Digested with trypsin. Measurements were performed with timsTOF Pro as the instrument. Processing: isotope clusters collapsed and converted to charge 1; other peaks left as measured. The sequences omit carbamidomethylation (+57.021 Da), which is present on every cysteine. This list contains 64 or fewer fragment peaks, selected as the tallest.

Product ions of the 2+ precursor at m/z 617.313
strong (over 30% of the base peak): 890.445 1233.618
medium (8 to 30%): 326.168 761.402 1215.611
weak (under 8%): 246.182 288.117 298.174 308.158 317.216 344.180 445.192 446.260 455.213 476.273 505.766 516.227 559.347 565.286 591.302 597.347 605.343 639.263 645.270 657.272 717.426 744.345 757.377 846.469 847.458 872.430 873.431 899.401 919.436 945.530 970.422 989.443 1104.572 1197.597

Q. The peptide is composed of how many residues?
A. Residues: 10.

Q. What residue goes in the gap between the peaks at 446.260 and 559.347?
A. That is a gap of 113.087, so it matches leucine or isoleucine (L/I) (residue mass 113.084).

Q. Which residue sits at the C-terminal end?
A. The residue is lysine (K).

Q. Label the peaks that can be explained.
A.
- 246.182: y2+
- 317.216: y3+
- 326.168: b2-H2O+
- 344.180: b2+
- 445.192: internal-EDSL
- 446.260: y4+
- 455.213: b3-H2O+
- 559.347: y5+
- 657.272: b5-H2O+
- 761.402: y7+
- 872.430: y8-H2O+
- 890.445: y8+
- 899.401: b7-H2O+
- 970.422: b8-H2O+
- 1104.572: y9+
- 1233.618: parent+

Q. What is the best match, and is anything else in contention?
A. EK[hydroxyisobutyryl]EDSLEAVK
Posterior probability: 90%
Alternatives: none